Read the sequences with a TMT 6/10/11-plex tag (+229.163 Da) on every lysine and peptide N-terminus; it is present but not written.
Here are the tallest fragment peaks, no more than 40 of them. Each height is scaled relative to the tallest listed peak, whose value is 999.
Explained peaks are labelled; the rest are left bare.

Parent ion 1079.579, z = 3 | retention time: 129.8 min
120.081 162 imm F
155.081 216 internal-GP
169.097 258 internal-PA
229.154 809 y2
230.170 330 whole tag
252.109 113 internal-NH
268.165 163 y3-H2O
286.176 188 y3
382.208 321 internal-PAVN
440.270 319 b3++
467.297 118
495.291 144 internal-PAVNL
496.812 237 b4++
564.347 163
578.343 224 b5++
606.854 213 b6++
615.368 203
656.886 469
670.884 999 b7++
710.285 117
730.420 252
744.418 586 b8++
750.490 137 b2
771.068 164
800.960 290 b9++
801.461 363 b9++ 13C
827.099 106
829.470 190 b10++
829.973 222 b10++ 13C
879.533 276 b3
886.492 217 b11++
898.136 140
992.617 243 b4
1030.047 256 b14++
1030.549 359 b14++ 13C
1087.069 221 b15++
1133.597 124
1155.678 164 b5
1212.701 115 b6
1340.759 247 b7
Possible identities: {"YKELYGQFLGNTADNHPAVNLFGPL": "99%"}
Mods: only the fixed ones
Calculated mass: 3235.7072 Da
Share of listed intensity explained: 82%
Backbone bonds with an ion: 14 of 24
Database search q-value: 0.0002
Species: Drosophila melanogaster
Order not fixed by the main ion series: Y1-K2, T12-D14, H16-F22, P24-L25

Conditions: This sample is of Drosophila melanogaster origin. Experimental condition: run type: fraction series; strain: w1118; material: thorax (skeletal muscle), male; mixed conditions: age 1 week and 8 weeks; fraction: 10. Proteins were proteolysed with trypsin. Mass spectrometer Orbitrap Fusion, fragmentation HCD.